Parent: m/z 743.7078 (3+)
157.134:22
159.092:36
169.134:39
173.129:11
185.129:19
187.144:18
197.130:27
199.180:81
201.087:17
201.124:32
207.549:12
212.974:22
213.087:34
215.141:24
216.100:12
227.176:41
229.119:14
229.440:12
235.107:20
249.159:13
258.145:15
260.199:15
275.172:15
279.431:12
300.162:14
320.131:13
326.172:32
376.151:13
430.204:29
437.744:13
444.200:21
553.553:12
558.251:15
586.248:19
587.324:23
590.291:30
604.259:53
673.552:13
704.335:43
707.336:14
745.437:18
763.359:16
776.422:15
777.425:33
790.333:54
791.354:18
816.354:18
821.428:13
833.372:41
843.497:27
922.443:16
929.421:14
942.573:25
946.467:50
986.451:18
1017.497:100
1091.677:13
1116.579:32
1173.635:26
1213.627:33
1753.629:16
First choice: LLPDIYDWPVALENWEQK (0.90)
Calculated monoisotopic mass: 2228.1154 Da
Share of listed intensity explained: 42%
Bond coverage: 9 of 17
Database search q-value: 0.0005
Source protein: Neprilysin (MME, E1BPL8)
Location: 160-177
Annotated peaks:
ion	m/z
immonium W	159.092
a2	199.180
b2	227.176
y2-NH3	258.145
y2	275.172
internal-LPD	326.172
y4	590.291
internal-PDIYD	604.259
y5	704.335
y6-NH3	816.354
y6	833.372
y7-NH3	929.421
y7	946.467
y8	1017.497
y9	1116.579
y10	1213.627

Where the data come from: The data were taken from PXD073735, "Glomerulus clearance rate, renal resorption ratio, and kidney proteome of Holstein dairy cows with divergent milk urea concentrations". Sample from Bos taurus. Conditions of this sample: strain: German Holstein; material: kidney cortex and medulla; medium: total mixed ration, 15% crude protein. Peptides were produced with trypsin as the protease. MS instrument: Q Exactive HF.